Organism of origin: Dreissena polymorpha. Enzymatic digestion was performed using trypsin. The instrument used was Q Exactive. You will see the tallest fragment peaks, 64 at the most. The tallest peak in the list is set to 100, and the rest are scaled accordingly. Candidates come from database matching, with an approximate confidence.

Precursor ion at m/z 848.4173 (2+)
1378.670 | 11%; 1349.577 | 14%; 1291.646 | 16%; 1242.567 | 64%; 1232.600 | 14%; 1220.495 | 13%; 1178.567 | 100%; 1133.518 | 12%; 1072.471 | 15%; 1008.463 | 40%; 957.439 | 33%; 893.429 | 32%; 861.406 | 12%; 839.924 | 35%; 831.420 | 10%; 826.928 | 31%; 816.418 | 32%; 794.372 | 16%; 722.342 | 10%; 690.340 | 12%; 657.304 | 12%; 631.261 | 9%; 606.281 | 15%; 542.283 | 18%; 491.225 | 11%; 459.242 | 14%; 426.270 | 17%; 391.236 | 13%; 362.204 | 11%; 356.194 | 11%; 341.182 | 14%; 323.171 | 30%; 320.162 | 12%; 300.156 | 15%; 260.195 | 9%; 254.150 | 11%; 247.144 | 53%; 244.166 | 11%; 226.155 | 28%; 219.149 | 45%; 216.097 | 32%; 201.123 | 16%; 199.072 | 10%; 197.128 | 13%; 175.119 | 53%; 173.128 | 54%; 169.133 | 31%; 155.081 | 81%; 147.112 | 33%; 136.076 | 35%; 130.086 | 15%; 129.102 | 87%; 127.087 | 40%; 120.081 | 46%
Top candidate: GPVSIGIDVHDM(ox)HFR
P(correct): 99%
Also possible: none
Mods: oxidation on M12
Chemical formula: C74H114N22O22S
Calculated monoisotopic mass: 1694.8199 Da
Matched intensity: 47%
Bonds covered: 9 of 14
Order taken from the database: G1-P2, G6-I7, V9-D11, H13-F14
Peak annotations: 175.119 is y1, 459.242 is y3, 606.281 is y4, 957.439 is y7, 1072.471 is y8, 1242.567 is y10, 155.081 is b2, 254.150 is b3, 341.182 is b4, 542.283 is y4-CH4SO, 794.372 is y6-CH4SO, 1008.463 is y8-CH4SO, 1178.567 is y10-CH4SO, 1291.646 is y11-CH4SO, 323.171 is b4-H2O, 127.087 is a2, 226.155 is a3, 816.418 is precursor-CH4SO²⁺, 120.081 is imm F